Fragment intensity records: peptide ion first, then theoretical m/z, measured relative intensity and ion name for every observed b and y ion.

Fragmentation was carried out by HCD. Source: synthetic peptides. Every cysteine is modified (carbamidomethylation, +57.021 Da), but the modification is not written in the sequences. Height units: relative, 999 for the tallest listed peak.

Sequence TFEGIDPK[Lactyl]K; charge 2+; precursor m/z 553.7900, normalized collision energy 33
147.113 71 y1
249.123 380 b2
336.700 3 y5++
347.229 79 y2
378.166 37 b3
435.187 36 b4
444.282 999 y3
503.266 14 y8++
548.271 4 b5
559.309 178 y4
672.393 43 y5
729.414 427 y6
858.457 560 y7
960.467 12 b8
1005.525 32 y8

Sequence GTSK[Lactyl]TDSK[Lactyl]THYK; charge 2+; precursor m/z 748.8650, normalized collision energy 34
147.113 158 y1
159.076 156 b2
310.176 209 y2
447.235 230 y3
548.283 176 y4
626.314 153 y9++
835.431 245 y6
950.458 379 y7
1051.505 999 y8

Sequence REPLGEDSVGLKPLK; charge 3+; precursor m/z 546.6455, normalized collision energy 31
147.113 974 y1
248.648 49 b4++
260.197 93 y2
277.158 243 b5++
328.229 224 y6++
341.680 37 b6++
357.250 563 y3
377.763 84 y7++
383.204 421 b3
421.279 50 y8++
442.709 123 b8++
478.792 44 y9++
485.345 135 y4
492.243 100 b9++
496.288 316 b4
553.309 319 b5
571.824 70 y11++
577.296 14 b11++
598.429 151 y5
641.344 14 b12++
655.450 999 y6
682.352 273 b6
746.412 148 b14++
754.519 291 y7
797.379 462 b7
841.551 122 y8
884.411 460 b8
956.578 129 y9
983.479 113 b9
1040.501 27 b10
1142.642 65 y11
1153.585 139 b11

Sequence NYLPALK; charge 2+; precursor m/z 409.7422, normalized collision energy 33
147.113 287 y1
214.647 31 y4++
260.197 320 y2
271.189 31 y5++
278.114 81 b2
331.234 105 y3
391.198 47 b3
428.287 999 y4
541.371 189 y5
704.434 23 y6

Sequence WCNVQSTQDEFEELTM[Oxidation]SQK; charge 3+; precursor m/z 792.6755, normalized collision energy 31
147.113 999 y1
275.171 114 y2
362.203 621 y3
509.239 634 y4
610.286 926 y5
686.800 61 y11++
723.371 469 y6
775.319 11 b6
852.413 570 y7
876.367 12 b7
981.456 584 y8
1128.524 176 y9
1257.567 17 y10
1372.594 91 y11
1500.652 34 y12

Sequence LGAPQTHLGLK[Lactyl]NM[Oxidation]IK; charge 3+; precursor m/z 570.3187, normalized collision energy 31
147.113 234 y1
171.113 999 b2
242.150 179 b3
260.197 57 y2
353.188 63 b7++
361.199 24 y5++
407.232 91 y3
417.741 12 y6++
446.252 19 y7++
521.275 99 y4
568.309 32 b6
571.324 639 y9++
594.840 8 b11++
621.847 72 y10++
651.862 12 b12++
685.877 55 y11++
705.368 80 b7
721.391 92 y5
734.403 624 y12++
769.922 112 y13++
798.432 347 y14++
818.452 3 b8
834.475 43 y6
875.473 32 b9
891.497 220 y7
988.557 1 b10
1004.581 73 y8
1141.640 73 y9
1188.674 3 b11
1242.688 55 y10
1370.746 2 y11
1449.752 2 b13

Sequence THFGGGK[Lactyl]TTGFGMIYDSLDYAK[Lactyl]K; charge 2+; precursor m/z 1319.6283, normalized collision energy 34
239.114 999 b2
347.229 891 y2
386.182 405 b3
581.329 498 y4
757.363 451 b7

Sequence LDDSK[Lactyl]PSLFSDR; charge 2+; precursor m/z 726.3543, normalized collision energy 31
175.119 197 y1
229.118 106 b2
290.146 16 y2
344.145 122 b3
377.178 56 y3
411.211 33 y7++
431.177 65 b4
511.269 42 y8++
524.246 114 y4
554.785 6 y9++
631.293 36 b5
637.330 30 y5
639.298 8 b11++
724.362 60 y6
728.346 3 b6
815.378 2 b7
821.415 999 y7
928.462 3 b8
1021.531 62 y8
1108.563 90 y9
1223.590 38 y10
1338.617 32 y11

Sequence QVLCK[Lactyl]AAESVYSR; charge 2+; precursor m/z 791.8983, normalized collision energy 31
175.119 577 y1
228.134 812 b2
262.151 189 y2
341.218 280 b3
425.214 278 y3
501.249 25 b4
524.283 60 y4
579.795 38 b10++
611.315 332 y5
701.365 24 b5
727.869 29 y12++
740.357 288 y6
811.394 763 y7
882.432 999 y8
1082.548 806 y9

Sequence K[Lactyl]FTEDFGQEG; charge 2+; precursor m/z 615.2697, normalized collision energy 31
205.082 502 y2
347.158 43 b5++
348.192 626 b2
390.162 48 y4
420.692 51 b6++
449.239 429 b3
513.232 4 b8++
537.230 48 y5
577.754 29 b9++
578.282 192 b4
693.309 999 b5
781.300 6 y7
840.377 151 b6
882.348 6 y8
897.399 104 b7
1025.457 89 b8
1154.500 1 b9

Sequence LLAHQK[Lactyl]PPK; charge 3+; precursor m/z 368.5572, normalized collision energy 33
147.113 76 y1
227.175 32 b2
244.166 400 y2
341.218 999 y3
403.730 390 y6++
439.248 98 y7++
495.790 20 y8++
541.334 199 y4
669.393 136 y5
806.452 53 y6
877.489 19 y7

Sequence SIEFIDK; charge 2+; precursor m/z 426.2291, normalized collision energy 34
147.113 999 y1
201.123 122 b2
262.140 29 y2
330.166 132 b3
375.224 211 y3
477.234 170 b4
522.292 913 y4

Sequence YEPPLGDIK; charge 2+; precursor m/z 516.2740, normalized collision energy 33
147.113 330 y1
260.197 491 y2
293.113 196 b2
321.695 106 y6++
370.221 427 y7++
375.224 9 y3
432.245 72 y4
545.329 57 y5
642.382 420 y6
739.435 999 y7
868.477 9 y8